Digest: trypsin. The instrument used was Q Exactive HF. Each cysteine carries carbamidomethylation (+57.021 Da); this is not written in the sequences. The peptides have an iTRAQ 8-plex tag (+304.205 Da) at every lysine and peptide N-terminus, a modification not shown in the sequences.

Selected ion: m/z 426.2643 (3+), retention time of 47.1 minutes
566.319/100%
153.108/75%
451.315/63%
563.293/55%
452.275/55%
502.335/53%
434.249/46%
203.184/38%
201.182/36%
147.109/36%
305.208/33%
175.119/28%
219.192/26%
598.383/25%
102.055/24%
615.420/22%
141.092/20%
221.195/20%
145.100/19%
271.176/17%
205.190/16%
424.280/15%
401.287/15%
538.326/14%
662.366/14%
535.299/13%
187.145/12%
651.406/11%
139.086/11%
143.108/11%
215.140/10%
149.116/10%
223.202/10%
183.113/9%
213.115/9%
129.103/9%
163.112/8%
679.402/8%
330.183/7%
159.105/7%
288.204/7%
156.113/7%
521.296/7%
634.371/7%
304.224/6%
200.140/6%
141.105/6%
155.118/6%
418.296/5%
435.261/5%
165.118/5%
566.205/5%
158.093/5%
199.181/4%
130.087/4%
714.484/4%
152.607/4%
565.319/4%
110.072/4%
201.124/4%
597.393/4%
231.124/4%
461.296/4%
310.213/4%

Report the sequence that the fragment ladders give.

The precursor's neutral mass is 1275.771 Da, given m/z 426.2643 and charge 3+.

With water plus a proton (19.018) as the starting point, the y ladder from the C-terminus reads:
y1 175.119: +156.101 = R
y2 288.204: +113.085 = L/I
y3 401.287: +113.083 = L/I
y4 502.335: +101.048 = T
y5 615.420: +113.085 = L/I
y6 714.484: +99.064 = V
End of the y ladder to MH+: 562.29 = tentatively E + E, after taking off the terminal +304.21

From the N-terminus, the b series, with one proton (1.007) as its origin:
b2 563.293: +562.286 = tentatively E + E, after taking off the terminal +304.21
b3 662.366: +99.073 = V

That gives {562.286}VLTLLR; these steps do not settle the rest. Read L as L or I.

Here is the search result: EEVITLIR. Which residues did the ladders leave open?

(+304.21)-EE accounts for the 562.286 gap (calc. 562.291).
Whole peptide: calculated 1275.771 Da, measured 1275.771.

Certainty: 0.99
Peak assignments: 102.055: Imm-E, 158.093: y1-NH3, 175.119: y1, 271.176: y2-NH3, 288.204: y2, 401.287: y3, 502.335: y4, 535.299: a2, 563.293: b2, 615.420: y5, 634.371: a3, 662.366: b3, 714.484: y6